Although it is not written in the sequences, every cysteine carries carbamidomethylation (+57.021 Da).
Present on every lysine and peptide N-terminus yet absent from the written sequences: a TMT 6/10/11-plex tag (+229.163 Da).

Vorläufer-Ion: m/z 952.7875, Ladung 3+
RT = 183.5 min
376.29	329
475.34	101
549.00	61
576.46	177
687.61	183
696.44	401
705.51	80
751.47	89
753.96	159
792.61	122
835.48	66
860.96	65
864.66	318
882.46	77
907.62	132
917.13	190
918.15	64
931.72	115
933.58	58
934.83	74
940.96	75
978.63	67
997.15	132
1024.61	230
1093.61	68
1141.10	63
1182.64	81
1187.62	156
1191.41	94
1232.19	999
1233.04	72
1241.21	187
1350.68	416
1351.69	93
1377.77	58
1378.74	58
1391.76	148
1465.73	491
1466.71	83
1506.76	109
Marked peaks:
376.29	y1
475.34	y2
576.46	y3
705.51	y4
792.61	y5
907.62	y6
978.63	y7
1093.61	y8
1391.76	y11
696.44	y11^2+
1506.76	y12
753.96	y12^2+
835.48	y13^2+
917.13	y14^2+
997.15	y15^2+
751.47	b4
864.66	b5
1024.61	b6
1187.62	b7
1350.68	b8
1465.73	b9
882.46	b12^2+
1141.10	b17^2+
1191.41	b18^2+
1241.21	b19^2+
1182.64	b18-18^2+
1232.19	b19-18^2+
687.61	y11-18^2+ or y4-18
1351.69	b8 isotope
1466.71	b9 isotope
Candidate: CFTLLCYYDPNSDADSETVK
Estimated confidence: 0.99
PTMs: only the fixed ones
Monoisotopic mass: 2855.3399 Da
Precursor mass error: +0.3 ppm
Matched intensity: 89%
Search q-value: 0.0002
Organism: Homo sapiens
Observed mass: 2855.341 Da
Residues whose order the peaks leave open: C1-L4, P10-S12

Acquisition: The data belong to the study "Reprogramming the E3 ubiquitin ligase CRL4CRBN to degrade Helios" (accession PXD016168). The biological material was derived from Homo sapiens. Sample conditions: run type: fraction series; strain: Jurkat; material: cells; health: T-cell acute lymphoblastic leukemia cell line; time: 4 hours; tmt channels: vehicle (DMSO) x3, ALV1 1 µM, ALV2 1 µM; fraction: 24. The enzyme used for digestion was trypsin. Setup: Orbitrap Fusion Lumos, CID. Fragment m/z values are accurate only to about 0.5.